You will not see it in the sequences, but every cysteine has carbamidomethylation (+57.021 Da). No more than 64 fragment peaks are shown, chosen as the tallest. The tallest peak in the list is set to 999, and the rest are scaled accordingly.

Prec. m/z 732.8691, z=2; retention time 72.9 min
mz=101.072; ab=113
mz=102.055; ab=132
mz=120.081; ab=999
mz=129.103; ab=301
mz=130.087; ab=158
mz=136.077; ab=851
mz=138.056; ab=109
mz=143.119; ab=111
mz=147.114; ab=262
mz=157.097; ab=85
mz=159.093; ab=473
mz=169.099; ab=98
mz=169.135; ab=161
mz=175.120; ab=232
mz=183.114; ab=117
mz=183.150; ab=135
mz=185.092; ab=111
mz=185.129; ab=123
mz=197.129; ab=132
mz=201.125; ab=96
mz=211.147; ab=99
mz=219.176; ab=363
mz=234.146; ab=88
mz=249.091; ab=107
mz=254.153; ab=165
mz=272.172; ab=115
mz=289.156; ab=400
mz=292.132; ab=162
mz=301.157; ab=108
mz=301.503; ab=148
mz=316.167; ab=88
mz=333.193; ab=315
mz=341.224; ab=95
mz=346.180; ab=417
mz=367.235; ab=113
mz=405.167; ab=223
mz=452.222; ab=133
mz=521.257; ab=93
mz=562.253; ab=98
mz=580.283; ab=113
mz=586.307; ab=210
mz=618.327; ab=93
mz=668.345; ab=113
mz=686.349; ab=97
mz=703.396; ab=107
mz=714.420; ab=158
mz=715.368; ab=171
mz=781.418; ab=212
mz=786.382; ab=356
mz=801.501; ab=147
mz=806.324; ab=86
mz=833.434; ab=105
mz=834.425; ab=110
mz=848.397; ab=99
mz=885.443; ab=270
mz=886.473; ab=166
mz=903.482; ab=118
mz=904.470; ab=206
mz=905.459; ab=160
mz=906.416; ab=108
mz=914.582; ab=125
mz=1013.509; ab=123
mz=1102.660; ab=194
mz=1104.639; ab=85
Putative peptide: [Formyl]-LFYQVAEYTFR
P(correct): 0.85
Molecular formula: C71H97N15O19 | Calculated mass: 1463.7085 Da | Bond coverage: 6 of 10 | Organism: Homo sapiens | Observed mass: 1463.724 Da
Peaks accounted for: {"imm Q": 101.072, "imm E": 102.055, "imm F": 120.081, "imm Y": 136.077, "y1": 175.120, "b2": 289.156, "b3": 452.222, "b4": 580.283, "y4": 586.307, "y6": 786.382, "y7": 885.443, "y8": 1013.509}

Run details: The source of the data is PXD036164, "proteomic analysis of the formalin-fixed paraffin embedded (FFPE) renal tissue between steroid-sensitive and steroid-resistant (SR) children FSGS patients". Derived from Homo sapiens. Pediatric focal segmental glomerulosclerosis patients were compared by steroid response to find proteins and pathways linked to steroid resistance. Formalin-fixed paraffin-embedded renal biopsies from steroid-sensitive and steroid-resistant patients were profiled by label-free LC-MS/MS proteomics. Sample conditions: material: kidney biopsy, formalin-fixed paraffin-embedded; clinical group: focal segmental glomerulosclerosis (children). For digestion, trypsin was used. For these measurements the instrument was Q Exactive HF and fragmentation was done by HCD.